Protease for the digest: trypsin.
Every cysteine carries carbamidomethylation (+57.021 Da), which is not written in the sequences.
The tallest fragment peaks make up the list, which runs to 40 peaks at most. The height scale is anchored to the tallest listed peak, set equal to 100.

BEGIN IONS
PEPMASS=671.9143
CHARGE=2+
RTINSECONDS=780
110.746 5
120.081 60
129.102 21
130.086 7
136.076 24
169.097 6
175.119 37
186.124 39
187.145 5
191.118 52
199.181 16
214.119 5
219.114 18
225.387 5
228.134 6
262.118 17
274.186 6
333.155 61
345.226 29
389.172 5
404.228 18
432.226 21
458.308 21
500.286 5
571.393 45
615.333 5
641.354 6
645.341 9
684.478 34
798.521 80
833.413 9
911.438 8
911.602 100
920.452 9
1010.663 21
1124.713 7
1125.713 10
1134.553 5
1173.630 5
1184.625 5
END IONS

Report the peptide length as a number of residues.
Its length is 12 residues.

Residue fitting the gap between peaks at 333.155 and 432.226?
The distance between the peaks is 99.071, which fits the residue mass of valine (V), 99.068.

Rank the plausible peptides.
AFNVLNILIAVR
How sure: 99%
Other possibilities: none close

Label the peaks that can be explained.
immonium F 120.081, y1 175.119, int NV-CO 186.124, a2 191.118, int NV 214.119, b2 219.114, int LN 228.134, int FN 262.118, y2 274.186, b3 333.155, y3 345.226, a4 404.228, b4 432.226, y4 458.308, y5 571.393, y6 684.478, y7 798.521, y8 911.602, y9 1010.663, y10 1124.713

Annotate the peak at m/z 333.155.
Ion b3 is the peak at m/z 333.155: the first 3 residues (AFN), charge 1+.

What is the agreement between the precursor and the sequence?
The calculated m/z equals 671.9139; accordingly, the error equals +0.6 ppm.